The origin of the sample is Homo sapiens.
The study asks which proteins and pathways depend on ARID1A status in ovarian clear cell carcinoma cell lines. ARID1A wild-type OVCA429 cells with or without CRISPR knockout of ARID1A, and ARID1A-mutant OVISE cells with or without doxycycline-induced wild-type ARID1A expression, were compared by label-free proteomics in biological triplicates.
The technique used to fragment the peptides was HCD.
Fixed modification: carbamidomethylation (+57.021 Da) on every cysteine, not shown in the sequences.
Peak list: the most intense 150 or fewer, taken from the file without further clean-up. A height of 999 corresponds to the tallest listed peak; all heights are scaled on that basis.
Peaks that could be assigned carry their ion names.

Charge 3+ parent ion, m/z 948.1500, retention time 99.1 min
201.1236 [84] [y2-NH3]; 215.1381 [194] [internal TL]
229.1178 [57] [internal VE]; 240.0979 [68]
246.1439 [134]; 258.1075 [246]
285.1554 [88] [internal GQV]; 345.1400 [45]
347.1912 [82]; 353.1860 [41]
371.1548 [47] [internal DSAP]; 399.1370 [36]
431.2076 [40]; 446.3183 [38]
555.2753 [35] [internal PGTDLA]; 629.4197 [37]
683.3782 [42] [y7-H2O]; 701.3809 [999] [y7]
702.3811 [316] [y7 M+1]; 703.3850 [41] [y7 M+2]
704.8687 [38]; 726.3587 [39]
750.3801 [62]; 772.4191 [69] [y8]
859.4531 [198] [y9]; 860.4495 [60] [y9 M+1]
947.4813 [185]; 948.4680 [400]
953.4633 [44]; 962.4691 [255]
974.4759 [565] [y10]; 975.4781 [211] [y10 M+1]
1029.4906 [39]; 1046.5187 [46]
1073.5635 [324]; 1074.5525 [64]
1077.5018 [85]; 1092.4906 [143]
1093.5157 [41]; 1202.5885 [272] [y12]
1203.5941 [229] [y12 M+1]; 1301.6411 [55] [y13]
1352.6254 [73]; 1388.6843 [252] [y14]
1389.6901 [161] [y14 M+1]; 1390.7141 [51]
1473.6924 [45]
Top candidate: EEISTLRGQVGGQVSVEVDSAPGTDLAK
Assignment confidence: very likely
Not ruled out: none
Elemental formula: C119H200N34O46
Theoretical neutral mass: 2841.4356 Da
Mass error: -2.6 ppm
Source protein: Keratin, type I cytoskeletal 19 (KRT19, P08727)
Residues: 220-247
Taxon: Homo sapiens
Observed mass: 2841.428 Da